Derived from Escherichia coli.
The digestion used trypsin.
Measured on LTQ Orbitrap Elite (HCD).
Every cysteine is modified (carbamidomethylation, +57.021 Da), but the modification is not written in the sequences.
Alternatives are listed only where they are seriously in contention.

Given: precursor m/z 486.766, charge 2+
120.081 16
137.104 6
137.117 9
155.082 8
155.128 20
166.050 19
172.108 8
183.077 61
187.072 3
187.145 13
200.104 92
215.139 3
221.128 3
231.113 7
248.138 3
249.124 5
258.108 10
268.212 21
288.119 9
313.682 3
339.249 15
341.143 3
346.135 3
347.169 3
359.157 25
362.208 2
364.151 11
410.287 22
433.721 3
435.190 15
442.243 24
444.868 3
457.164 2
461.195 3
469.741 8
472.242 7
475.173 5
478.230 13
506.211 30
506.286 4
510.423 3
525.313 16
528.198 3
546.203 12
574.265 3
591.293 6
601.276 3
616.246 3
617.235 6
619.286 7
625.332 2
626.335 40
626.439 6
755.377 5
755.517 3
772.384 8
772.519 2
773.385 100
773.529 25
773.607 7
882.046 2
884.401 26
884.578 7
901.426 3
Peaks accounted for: 120.081 immonium F, 137.117 y1-H2O+, 155.128 y1+, 172.108 a2+, 183.077 b2-NH3+, 187.072 internal DA, 200.104 b2+, 221.128 internal FT-CO, 231.113 internal FT-H2O, 249.124 internal FT, 258.108 internal DAA, 268.212 y2+, 288.119 internal TDA, 313.682 y6++, 339.249 y3+, 346.135 internal FTD-H2O, 347.169 b3+, 359.157 internal TDAA, 364.151 internal FTD, 410.287 y4+, 435.190 internal FTDA, 442.243 y8-H2O++, 525.313 y5+
ID: AQFTDAAIK[Label:13C(6)15N(2)]
Conf.: secure
Chemical formula: C37[13C]6H69N9[15N]2O14
Cleavages seen: 7 of 8
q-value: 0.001
From protein: Superoxide dismutase [Fe] (sodB, P0AGD5)
Location: 109-117
Taxon: Escherichia coli
Neutral mass: 971.517 Da